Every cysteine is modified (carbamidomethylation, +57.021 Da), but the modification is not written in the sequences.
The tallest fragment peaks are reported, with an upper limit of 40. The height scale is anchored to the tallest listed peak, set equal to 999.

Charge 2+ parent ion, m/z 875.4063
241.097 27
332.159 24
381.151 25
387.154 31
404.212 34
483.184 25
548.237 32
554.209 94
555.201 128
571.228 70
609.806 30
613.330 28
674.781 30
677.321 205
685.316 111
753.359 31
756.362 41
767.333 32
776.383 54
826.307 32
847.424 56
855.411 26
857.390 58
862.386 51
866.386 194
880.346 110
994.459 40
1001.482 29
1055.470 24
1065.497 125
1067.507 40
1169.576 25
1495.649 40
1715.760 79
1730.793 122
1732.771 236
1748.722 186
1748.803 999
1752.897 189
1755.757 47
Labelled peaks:
ion	m/z
b3	387.154
b4-H2O	483.184
b5-NH3	555.201
y6	677.321
b6	685.316
b7	756.362
y7	776.383
y8	847.424
y9	994.459
b10-H2O	1055.470
y10	1065.497
Best candidate: EQENALAM[+15.9949]AVTESNAR [90%]
PTMs: oxidation on M8; Molecular formula: C69H116N22O29S; Intensity explained: 22%; Cleavages seen: 6 of 15; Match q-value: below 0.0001; Taxon: Akkermansia muciniphila; Precursor neutral mass: 1748.798 Da

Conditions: The material is from Akkermansia muciniphila ATCC BAA-835. Experimental condition: strain: ATCC BAA-835; treatment: monoculture; medium: BHI base medium; material: cell pellet; time: 24 h. The peptides come from proteins digested with trypsin. Tandem mass spectra were obtained on timsTOF Pro.